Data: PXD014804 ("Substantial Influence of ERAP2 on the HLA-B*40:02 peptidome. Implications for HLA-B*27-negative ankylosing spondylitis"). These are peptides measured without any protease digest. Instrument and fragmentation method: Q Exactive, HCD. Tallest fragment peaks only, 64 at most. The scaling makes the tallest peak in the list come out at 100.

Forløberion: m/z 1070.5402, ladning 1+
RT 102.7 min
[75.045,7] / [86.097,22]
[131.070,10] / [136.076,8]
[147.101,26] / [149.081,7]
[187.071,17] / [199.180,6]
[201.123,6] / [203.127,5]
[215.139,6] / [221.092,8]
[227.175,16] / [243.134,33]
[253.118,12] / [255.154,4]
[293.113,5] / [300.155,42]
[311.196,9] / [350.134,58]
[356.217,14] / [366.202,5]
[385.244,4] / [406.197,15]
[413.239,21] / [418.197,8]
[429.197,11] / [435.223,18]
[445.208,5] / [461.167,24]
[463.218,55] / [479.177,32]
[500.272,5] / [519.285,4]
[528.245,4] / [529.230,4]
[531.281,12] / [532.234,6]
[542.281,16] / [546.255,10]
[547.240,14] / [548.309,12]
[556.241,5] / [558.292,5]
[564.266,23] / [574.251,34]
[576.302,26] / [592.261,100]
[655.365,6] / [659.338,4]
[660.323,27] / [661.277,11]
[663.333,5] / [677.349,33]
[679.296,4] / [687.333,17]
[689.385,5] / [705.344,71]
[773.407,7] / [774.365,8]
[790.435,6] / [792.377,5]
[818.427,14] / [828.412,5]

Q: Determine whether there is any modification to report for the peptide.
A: Negative.

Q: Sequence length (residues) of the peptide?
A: 9 amino acid residues.

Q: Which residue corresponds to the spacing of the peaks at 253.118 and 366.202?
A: A residue mass of 113.084, that of leucine or isoleucine (L/I), matches the observed gap of 113.084.

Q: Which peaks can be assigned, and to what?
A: y2 +SF (253.118); y3 +L (366.202); y7 (828.412); b2 +IE (243.134); b3 +Y (406.197); b4 +G (463.218); b5 +E (592.261); b6 +I (705.344); b7 +L (818.427); b4-H2O (445.208); b5-H2O (574.251); b6-H2O (687.333); a2 (215.139); a4 (435.223); a5 (564.266); a6 (677.349); a7 (790.435); GEI internal (300.155); EYG internal (350.134); EIL internal (356.217); GEIL internal (413.239); EYGE internal (479.177); imm L/I (86.097); imm Y (136.076)

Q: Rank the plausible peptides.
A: IEYGEILSF (almost certain)